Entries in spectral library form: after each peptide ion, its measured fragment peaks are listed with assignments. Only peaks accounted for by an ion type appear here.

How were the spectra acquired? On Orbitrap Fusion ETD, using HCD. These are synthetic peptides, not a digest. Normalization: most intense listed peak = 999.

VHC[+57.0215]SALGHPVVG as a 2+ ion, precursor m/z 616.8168
110.07/261 <immonium H>
169.13/195 <int(PV-CO)>
197.13/358 <int(PV)>
209.14/168 <a2>
237.13/999 <b2>
296.20/115 <int(PVV)>
371.23/393 <y4>
397.17/256 <b3>
431.70/399 <b8 2+>
480.23/370 <b9 2+>
508.29/55 <y5>
529.76/717 <b10 2+>
555.24/61 <b5>
565.31/225 <y6>
567.28/461 <y11 2+>
579.30/256 <b11 2+>
668.32/93 <b6>
725.34/145 <b7>
726.34/62 <b7 isotope>
749.42/67 <y8>
834.41/183 <a8>
836.46/192 <y9>
862.40/335 <b8>
996.49/653 <y10>
Confidence in the match: 0.99

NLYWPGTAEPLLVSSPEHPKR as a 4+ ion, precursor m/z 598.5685
102.06/418 <immonium E>
110.07/287 <immonium H>
136.08/561 <immonium Y>
175.12/387 <y1>
183.15/506 <int(PL-CO)>
185.16/183 <int(LV-CO)>
200.14/586 <a2>
211.14/519 <int(PL)>
213.16/221 <int(LV)>
228.13/316 <b2>
324.23/189 <int(PLL)>
382.21/362 <y6 2+>
391.20/541 <b3>
400.27/219 <y3>
425.73/259 <y7 2+>
453.93/616 <y12 3+>
456.21/399 <int(PGTAE)>
469.25/689 <y8 2+>
518.78/619 <y9 2+>
575.33/666 <y10 2+>
577.28/220 <b4>
605.67/280 <y17 3+>
631.85/273 <y11 2+>
632.36/188 <y11 2+ isotope>
680.39/999 <y12 2+>
763.42/431 <y6>
832.40/99 <b7>
850.45/215 <y7>
907.99/247 <y17 2+>
937.48/701 <y8>
1036.55/243 <y9>
1149.63/97 <y10>
Confidence in the match: 0.99

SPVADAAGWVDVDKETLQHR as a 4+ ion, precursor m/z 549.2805
110.07/91 <immonium H>
143.12/94 <int(VA-CO)>
157.10/182 <a2>
159.09/458 <immonium W>
171.11/94 <int(VA)>
175.12/92 <y1>
185.09/95 <b2>
187.07/57 <int(AD)>
187.11/101 <int(VD-CO)>
197.13/61 <int(PV)>
215.10/79 <int(VD)>
244.11/90 <int(GW)>
244.13/65 <int(DK)>
284.16/60 <b3>
312.18/94 <y2>
383.19/105 <int(PVAD)>
440.24/119 <y3>
447.24/98 <y11 3+>
456.26/124 <y7 2+>
470.23/87 <b5>
513.77/185 <y8 2+>
528.27/73 <y13 3+>
541.26/140 <b6>
563.31/200 <y9 2+>
611.81/70 <y10-H2O 2+>
612.30/143 <b7>
620.82/999 <y10 2+>
651.31/80 <b8-H2O>
654.37/158 <y5>
661.84/61 <y11-NH3 2+>
669.32/224 <b8>
670.35/713 <y11 2+>
763.40/102 <y12 2+>
765.40/71 <y6-H2O>
766.39/64 <y6-NH3>
783.41/197 <y6>
791.90/271 <y13 2+>
827.42/160 <y14 2+>
827.91/122 <y14 2+ isotope>
855.40/75 <b9>
920.45/76 <y16 2+>
1026.54/64 <y8>
Confidence in the match: 0.98

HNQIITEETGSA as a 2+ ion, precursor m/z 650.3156
102.05/189 <immonium E>
110.07/405 <immonium H>
145.06/207 <int(GS)>
159.08/278 <y2-H2O>
177.09/414 <y2>
213.09/85 <int(TE-H2O)>
216.10/265 <y3-H2O>
231.10/130 <int(TE)>
234.11/152 <y3>
242.15/173 <int(QI)>
246.11/78 <int(TGS)>
252.11/188 <b2>
317.15/177 <y4-H2O>
335.15/163 <y4>
345.19/61 <b6-H2O 2+>
360.14/148 <int(TEE)>
380.17/138 <b3>
409.71/164 <b7-H2O 2+>
483.24/141 <b8 2+>
493.25/436 <b4>
524.76/173 <b9-H2O 2+>
533.76/176 <b9 2+>
553.27/76 <b10-H2O 2+>
596.78/71 <b11-H2O 2+>
606.34/999 <b5>
641.31/248 <p-H2O 2+>
689.37/166 <b6-H2O>
707.39/287 <b6>
818.42/157 <b7-H2O>
836.43/369 <b7>
965.47/487 <b8>
1048.51/137 <y10>
1066.51/189 <b9>
1105.52/60 <b10-H2O>
1123.54/204 <b10>
Confidence in the match: 0.99